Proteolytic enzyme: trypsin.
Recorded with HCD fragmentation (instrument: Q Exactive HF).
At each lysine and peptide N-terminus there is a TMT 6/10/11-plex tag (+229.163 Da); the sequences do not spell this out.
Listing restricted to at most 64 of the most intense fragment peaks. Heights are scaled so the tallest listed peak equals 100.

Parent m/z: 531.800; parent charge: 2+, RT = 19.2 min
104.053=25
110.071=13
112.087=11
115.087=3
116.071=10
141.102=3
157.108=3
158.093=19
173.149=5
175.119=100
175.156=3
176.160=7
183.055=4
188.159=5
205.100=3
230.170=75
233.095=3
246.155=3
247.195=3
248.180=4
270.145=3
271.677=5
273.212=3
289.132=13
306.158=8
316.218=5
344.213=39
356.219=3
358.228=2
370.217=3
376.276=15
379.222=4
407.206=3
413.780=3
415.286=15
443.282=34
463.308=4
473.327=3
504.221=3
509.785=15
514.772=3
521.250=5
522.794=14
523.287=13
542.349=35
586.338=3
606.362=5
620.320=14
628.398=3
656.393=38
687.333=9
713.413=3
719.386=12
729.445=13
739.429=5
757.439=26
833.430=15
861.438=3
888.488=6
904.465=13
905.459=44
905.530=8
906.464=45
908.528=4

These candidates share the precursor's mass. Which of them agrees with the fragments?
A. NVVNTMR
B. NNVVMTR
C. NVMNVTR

A, sequence NVVNTMR.

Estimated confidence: confident
Ion assignments: 104.053 Imm-M; 112.087 Imm-R-NH3; 157.108 y(1)-H2O; 158.093 y(1)-NH3; 175.119 y(1); 205.100 int(TM-CO); 230.170 intact tag; 233.095 int(TM); 289.132 y(2)-NH3; 306.158 y(2); 316.218 a(1); 344.213 b(1); 407.206 y(3); 415.286 a(2); 443.282 b(2); 504.221 y(4)-NH3; 521.250 y(4); 522.794 p-H2O^2; 523.287 p-NH3^2; 542.349 b(3); 620.320 y(5); 628.398 a(4); 656.393 b(4); 719.386 y(6); 729.445 a(5); 739.429 b(5)-H2O; 757.439 b(5); 888.488 b(6)